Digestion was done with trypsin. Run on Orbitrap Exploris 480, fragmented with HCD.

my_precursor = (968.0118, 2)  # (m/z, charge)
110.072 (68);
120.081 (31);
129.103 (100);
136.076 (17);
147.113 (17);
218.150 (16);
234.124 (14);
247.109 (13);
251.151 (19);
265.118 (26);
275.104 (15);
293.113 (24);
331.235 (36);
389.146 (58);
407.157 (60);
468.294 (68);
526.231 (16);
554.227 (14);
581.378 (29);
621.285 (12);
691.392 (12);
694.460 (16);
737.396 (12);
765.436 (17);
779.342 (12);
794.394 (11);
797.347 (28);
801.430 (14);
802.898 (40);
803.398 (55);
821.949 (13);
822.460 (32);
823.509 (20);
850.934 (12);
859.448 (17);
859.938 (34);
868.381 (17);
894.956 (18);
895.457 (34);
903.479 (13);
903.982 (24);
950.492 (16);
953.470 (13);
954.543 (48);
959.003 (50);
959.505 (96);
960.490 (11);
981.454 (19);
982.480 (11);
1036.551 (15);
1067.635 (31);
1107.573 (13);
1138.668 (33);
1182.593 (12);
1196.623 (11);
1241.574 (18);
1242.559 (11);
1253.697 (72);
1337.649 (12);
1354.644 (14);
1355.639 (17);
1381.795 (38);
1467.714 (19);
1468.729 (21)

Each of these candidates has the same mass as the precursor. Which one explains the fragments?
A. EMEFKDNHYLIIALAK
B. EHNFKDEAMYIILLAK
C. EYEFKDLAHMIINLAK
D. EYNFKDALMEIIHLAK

D
Count the b and y ions that match: 7 for A, 7 for B, 9 for C and 28 for D.

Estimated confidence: 99%
Fragment ions:
m/z 147.11: y1 +K
m/z 218.15: y2 +A
m/z 331.24: y3 +L
m/z 468.29: y4 +H
m/z 581.38: y5 +I
m/z 694.46: y6 +I
m/z 823.51: y7 +E
m/z 954.54: y8 +M
m/z 1067.64: y9 +L
m/z 1138.67: y10 +A
m/z 1253.70: y11 +D
m/z 1381.80: y12 +K
m/z 691.39: y12++
m/z 821.95: y14++ +NF
m/z 903.48: y15++ +Y
m/z 293.11: b2 +EY
m/z 407.16: b3 +N
m/z 554.23: b4 +F
m/z 797.35: b6 +KD
m/z 868.38: b7 +A
m/z 981.45: b8 +L
m/z 1241.57: b10 +ME
m/z 621.29: b10++
m/z 1354.64: b11 +I
m/z 1467.71: b12 +I
m/z 802.90: b13++ +H
m/z 859.45: b14++ +L
m/z 894.96: b15++ +A
m/z 129.10: y1-H2O
m/z 275.10: b2-H2O
m/z 389.15: b3-H2O
m/z 779.34: b6-H2O
m/z 794.39: b13-NH3++
m/z 850.93: b14-NH3++
m/z 265.12: a2
m/z 526.23: a4
m/z 953.47: a8
m/z 959.00: p-H2O++
m/z 959.51: p-NH3++
m/z 251.15: internal-IH
m/z 110.07: imm H
m/z 120.08: imm F
m/z 136.08: imm Y
m/z 803.40: b13++ M+1
m/z 895.46: b15++ M+1
m/z 903.98: y15++ M+1
m/z 1355.64: b11 M+1
m/z 1468.73: b12 M+1